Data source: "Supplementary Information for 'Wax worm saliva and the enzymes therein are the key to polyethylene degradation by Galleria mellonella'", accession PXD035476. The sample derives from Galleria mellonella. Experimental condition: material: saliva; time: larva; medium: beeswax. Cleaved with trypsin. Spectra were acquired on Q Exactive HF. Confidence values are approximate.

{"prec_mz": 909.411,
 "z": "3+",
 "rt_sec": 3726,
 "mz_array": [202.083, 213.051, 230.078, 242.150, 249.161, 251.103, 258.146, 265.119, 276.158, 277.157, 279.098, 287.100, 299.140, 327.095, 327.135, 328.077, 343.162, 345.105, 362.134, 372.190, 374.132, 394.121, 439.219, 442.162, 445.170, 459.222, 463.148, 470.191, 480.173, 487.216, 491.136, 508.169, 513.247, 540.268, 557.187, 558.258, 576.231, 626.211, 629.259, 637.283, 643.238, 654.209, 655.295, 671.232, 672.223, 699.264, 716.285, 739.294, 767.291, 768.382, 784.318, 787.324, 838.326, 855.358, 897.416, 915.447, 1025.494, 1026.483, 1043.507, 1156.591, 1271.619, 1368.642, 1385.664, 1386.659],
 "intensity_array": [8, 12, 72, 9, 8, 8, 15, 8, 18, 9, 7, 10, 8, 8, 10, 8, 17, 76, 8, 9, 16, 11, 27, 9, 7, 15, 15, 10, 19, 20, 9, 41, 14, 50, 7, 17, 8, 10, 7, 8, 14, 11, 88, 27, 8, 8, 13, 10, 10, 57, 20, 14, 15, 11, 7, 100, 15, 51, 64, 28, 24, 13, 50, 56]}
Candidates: {"NDDYYLASGDNINDIQFIDTYEK": "99%"}
Modified residues: none | Matched intensity: 85% | Bonds covered: 16 of 22 | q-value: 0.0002 | Protein's organism: Galleria mellonella | Neutral mass: 2725.211 Da | Stretches of unproven order: N1-D2, S8-I12, E22-K23
Fragment assignments:
a2+: 202.083
b2-NH3+: 213.051
b2+: 230.078
int. IQ: 242.150
int. YL-CO: 249.161
int. DY-CO: 251.103
y2-H2O+: 258.146
int. TY: 265.119
y2+: 276.158
int. YL: 277.157
int. DY: 279.098
int. GDN: 287.100
int. YY-CO: 299.140
b3-H2O+: 327.095
int. YY: 327.135
b3-NH3+: 328.077
int. DNI: 343.162
b3+: 345.105
int. SGDN: 374.132
y3+: 439.219
int. DYY: 442.162
a4+: 480.173
b4+: 508.169
y8-H2O++: 513.247
y4+: 540.268
int. DDYY: 557.187
y5-H2O+: 637.283
a5+: 643.238
b5-NH3+: 654.209
y5+: 655.295
b5+: 671.232
b6-NH3+: 767.291
y6+: 768.382
b6+: 784.318
b7-NH3+: 838.326
b7+: 855.358
y7+: 915.447
y8-H2O+: 1025.494
y8-NH3+: 1026.483
y8+: 1043.507
y9+: 1156.591
y10+: 1271.619
y11-NH3+: 1368.642
y11+: 1385.664
y11+ iso1: 1386.659